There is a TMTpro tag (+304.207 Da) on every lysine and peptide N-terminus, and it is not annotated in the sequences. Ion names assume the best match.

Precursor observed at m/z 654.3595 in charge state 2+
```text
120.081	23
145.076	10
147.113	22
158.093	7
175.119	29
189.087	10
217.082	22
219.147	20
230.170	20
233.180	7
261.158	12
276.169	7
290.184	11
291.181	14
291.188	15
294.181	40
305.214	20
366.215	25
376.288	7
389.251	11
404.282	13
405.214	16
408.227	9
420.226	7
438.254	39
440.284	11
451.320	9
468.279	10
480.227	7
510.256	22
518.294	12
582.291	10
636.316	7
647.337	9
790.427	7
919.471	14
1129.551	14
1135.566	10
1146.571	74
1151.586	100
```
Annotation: [(158.09, "y1-NH3"), (175.12, "y1"), (276.17, "y2"), (305.21, "cleaved tag"), (376.29, "a1"), (389.25, "y3"), (404.28, "b1"), (518.29, "y4"), (647.34, "y5"), (790.43, "b4"), (919.47, "b5")]
ID: VQEQ(deam)ELTR
Assignment confidence: 98%
Other contenders: none in contention
Intensity explained: 19%
Bond coverage: 6 of 7
Taxon: Homo sapiens
Neutral mass: 1306.704 Da

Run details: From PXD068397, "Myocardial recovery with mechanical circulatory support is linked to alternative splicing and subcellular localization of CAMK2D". Origin (species): Homo sapiens. Protease for the digest: trypsin. What were the spectra measured on? Q Exactive HF-X. Charge deconvolution was applied to those fragments whose charge was readable.